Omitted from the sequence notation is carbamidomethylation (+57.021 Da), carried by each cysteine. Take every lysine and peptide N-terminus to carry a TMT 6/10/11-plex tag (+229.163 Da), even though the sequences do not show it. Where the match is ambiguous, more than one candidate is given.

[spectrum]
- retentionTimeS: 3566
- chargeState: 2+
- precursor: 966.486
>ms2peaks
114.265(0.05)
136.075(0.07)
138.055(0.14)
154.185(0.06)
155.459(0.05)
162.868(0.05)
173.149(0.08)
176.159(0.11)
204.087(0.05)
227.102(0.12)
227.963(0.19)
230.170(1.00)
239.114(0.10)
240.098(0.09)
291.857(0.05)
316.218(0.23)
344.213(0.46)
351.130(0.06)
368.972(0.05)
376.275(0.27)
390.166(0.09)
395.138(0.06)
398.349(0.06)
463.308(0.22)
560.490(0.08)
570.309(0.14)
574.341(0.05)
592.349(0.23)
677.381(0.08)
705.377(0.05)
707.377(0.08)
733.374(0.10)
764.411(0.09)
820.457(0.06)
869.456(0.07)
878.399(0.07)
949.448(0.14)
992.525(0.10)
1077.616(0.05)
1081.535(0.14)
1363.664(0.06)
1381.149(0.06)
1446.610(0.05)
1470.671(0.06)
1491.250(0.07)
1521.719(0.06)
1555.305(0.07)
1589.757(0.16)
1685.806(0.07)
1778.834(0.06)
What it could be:
1) NPEYSEYLDESK 99%
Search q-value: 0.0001; Measured neutral mass: 1930.957 Da; Residues the ladder does not order: P2-E3, S5-E6
Assignments:
  136.075 imm Y
  230.170 tag ion
  316.218 a1
  344.213 b1
  376.275 y1
  390.166 int. PEY
  463.308 y2
  570.309 b3
  574.341 y3-H2O
  592.349 y3
  705.377 a4
  707.377 y4
  733.374 b4
  820.457 y5
  949.448 b6

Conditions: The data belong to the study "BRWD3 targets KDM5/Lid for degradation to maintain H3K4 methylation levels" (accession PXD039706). In terms of species, the sample is from Drosophila melanogaster. Conditions of this sample: material: embryos; time: 18-24 h after egg laying; extract: anti-HA immunoprecipitation; mixed conditions: BRWD3-HA IP and Oregon-R control IP, 3 replicates each. Proteolysis: trypsin. Precursors were fragmented using HCD; instrument: Orbitrap Fusion.